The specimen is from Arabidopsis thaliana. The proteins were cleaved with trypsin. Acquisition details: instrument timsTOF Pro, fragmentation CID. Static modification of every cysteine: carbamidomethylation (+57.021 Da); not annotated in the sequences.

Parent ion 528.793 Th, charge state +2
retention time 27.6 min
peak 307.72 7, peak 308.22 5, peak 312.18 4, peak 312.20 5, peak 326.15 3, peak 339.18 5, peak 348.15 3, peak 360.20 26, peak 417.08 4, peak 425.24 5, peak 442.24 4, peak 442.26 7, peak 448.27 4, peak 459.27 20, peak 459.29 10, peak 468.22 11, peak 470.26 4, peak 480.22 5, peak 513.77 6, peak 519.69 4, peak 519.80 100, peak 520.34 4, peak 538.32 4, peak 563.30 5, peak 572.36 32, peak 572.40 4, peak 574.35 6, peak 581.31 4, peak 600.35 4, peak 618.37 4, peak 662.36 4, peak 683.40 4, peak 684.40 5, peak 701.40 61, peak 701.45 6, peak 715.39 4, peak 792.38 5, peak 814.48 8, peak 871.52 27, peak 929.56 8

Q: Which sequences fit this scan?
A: {"QGGLELVGQR": 0.99}

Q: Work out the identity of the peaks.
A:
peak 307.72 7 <unassigned>, peak 308.22 5 <unassigned>, peak 312.18 4 <unassigned>, peak 312.20 5 <unassigned>, peak 326.15 3 <unassigned>, peak 339.18 5 <b4-NH3>, peak 348.15 3 <unassigned>, peak 360.20 26 <y3>, peak 417.08 4 <unassigned>, peak 425.24 5 <unassigned>, peak 442.24 4 <unassigned>, peak 442.26 7 <unassigned>, peak 448.27 4 <unassigned>, peak 459.27 20 <y4>, peak 459.29 10 <unassigned>, peak 468.22 11 <b5-NH3>, peak 470.26 4 <unassigned>, peak 480.22 5 <unassigned>, peak 513.77 6 <unassigned>, peak 519.69 4 <unassigned>, peak 519.80 100 <precursor-H2O 2+>, peak 520.34 4 <unassigned>, peak 538.32 4 <unassigned>, peak 563.30 5 <unassigned>, peak 572.36 32 <y5>, peak 572.40 4 <unassigned>, peak 574.35 6 <unassigned>, peak 581.31 4 <b6-NH3>, peak 600.35 4 <unassigned>, peak 618.37 4 <unassigned>, peak 662.36 4 <unassigned>, peak 683.40 4 <y6-H2O>, peak 684.40 5 <unassigned>, peak 701.40 61 <y6>, peak 701.45 6 <unassigned>, peak 715.39 4 <unassigned>, peak 792.38 5 <unassigned>, peak 814.48 8 <y7>, peak 871.52 27 <y8>, peak 929.56 8 <unassigned>

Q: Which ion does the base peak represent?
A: At m/z 519.80 the ion is precursor-H2O 2+, which denotes the whole peptide after loss of water.